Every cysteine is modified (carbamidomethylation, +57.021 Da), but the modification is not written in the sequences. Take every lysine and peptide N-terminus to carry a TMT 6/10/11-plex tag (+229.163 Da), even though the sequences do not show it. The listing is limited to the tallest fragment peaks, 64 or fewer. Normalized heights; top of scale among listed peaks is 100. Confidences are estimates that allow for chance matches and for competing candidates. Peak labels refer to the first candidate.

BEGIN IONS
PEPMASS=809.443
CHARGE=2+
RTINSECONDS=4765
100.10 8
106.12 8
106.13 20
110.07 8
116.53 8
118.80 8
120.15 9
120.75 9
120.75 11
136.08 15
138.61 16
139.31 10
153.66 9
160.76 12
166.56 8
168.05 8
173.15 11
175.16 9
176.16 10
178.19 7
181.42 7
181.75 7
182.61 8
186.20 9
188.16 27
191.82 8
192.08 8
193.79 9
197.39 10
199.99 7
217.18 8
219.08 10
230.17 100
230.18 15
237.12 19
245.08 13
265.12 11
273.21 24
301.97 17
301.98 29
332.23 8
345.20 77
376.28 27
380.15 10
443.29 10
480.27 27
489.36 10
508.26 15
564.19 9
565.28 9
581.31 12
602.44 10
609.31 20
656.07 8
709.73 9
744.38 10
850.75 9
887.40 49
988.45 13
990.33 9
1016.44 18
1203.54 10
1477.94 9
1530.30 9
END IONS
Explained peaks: y_1 376.28, y_2 489.36, y_3 602.44, b_1 345.20, b_2 508.26, b_3 609.31, b_5 887.40, b_6 1016.44, a_2 480.27, a_3 581.31, a_6 988.45, internal TYD 380.15, Imm-Y 136.08, tag ion 230.17
Putative IDs:
  DYTYDELLK - high, 99%
Protein: Eukaryotic translation initiation factor 2 subunit 2 (eIF2beta, P41375)
Residues: 152-160
Residues whose order the peaks leave open: Y4-D5

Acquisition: Species sampled: Drosophila melanogaster. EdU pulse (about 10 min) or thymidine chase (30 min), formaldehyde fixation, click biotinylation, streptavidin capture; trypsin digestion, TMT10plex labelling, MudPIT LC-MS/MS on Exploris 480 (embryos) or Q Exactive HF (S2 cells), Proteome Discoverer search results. Sample details: material: whole embryos; time: 3-5 h after egg laying (post-MZT); extract: iPOND streptavidin pull-down of EdU-labelled nascent chromatin; multiplexed conditions: EdU pulse and thymidine chase replicates. The peptides come from proteins digested with trypsin. The peptide ions were fragmented by HCD.